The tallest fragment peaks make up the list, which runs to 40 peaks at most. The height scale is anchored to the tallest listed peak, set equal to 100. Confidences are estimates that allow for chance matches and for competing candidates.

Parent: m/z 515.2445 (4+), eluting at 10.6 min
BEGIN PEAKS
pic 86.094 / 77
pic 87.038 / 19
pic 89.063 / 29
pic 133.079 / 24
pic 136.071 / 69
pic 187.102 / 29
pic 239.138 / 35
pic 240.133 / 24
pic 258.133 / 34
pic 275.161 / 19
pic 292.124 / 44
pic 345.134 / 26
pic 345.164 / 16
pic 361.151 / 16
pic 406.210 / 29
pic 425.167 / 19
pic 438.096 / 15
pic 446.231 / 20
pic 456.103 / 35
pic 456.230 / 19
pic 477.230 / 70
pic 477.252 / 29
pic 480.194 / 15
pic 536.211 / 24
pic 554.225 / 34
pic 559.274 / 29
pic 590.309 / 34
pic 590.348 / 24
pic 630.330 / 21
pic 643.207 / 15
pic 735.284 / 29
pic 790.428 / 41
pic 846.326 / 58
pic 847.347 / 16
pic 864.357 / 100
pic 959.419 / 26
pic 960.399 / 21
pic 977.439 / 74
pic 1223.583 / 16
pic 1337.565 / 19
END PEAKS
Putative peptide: EAHSFYELYQSLIAMQK [strong, 90%]
Modifications: none
Calculated monoisotopic mass: 2056.9928 Da
Observed mass: 2056.949 Da
Residues whose order the peaks leave open: E1-E7, Y9-I13, M15-K17
Fragment annotation: 86.094 (immonium L/I) | 406.210 (y3) | 477.252 (y4) | 554.225 (b5-H2O) | 846.326 (b7-H2O) | 864.357 (b7) | 959.419 (b8-H2O) | 977.439 (b8) | 1337.565 (b11-H2O)

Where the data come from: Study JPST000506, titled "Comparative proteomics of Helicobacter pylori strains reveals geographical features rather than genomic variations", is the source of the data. Recorded for this sample: organism: Helicobacter pylori. Proteins were cut into peptides with trypsin.